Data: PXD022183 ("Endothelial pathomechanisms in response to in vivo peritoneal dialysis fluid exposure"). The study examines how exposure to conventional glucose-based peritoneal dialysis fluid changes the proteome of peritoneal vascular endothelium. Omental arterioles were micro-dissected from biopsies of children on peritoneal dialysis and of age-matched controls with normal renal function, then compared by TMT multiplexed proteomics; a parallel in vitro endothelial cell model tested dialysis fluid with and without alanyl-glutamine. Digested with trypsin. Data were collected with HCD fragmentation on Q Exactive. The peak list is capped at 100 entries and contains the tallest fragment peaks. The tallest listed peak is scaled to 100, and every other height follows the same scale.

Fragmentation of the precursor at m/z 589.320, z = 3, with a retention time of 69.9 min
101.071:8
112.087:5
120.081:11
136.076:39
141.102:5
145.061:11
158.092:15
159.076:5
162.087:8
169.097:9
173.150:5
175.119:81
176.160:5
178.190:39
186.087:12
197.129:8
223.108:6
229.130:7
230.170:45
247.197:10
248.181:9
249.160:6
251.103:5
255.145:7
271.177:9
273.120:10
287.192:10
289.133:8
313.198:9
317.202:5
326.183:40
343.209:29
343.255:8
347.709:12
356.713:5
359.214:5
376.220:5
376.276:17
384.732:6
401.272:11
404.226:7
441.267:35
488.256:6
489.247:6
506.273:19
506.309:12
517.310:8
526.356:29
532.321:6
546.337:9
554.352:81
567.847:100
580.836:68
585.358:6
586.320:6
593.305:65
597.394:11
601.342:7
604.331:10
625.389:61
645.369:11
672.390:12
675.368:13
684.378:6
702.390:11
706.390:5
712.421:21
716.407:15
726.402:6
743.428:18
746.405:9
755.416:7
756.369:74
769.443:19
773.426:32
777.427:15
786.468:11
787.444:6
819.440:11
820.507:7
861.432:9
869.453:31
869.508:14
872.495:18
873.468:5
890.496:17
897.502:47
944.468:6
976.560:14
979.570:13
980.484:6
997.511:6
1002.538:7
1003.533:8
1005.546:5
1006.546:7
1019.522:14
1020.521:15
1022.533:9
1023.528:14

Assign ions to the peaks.
Imm-Q 101.07 | Imm-R-NH3 112.09 | Imm-Y 136.08 | int. PA-CO 141.10 | int. SG 145.06 | y1-NH3 158.09 | int. AS 159.08 | int. PA 169.10 | y1 175.12 | int. GQ 186.09 | int. YS-CO 223.11 | y2-NH3 229.13 | whole tag 230.17 | int. YS 251.10 | int. SGQ 273.12 | b1 287.19 | y3-NH3 326.18 | y3 343.21 | b3 441.27 | y4-NH3 489.25 | y4 506.27 | a4 526.36 | b4 554.35 | y5 593.31 | a5 597.39 | b5 625.39 | b6 712.42 | y6 756.37 | b7 769.44 | y7 869.45 | a8 869.51 | b8 897.50 | y8-NH3 980.48 | y8 997.51

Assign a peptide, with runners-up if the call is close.
(+229.16)-GPGLASGQLYSYPAR
Confidence in the match: 0.99

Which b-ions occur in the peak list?
b1, b3, b4, b5, b6, b7 and b8.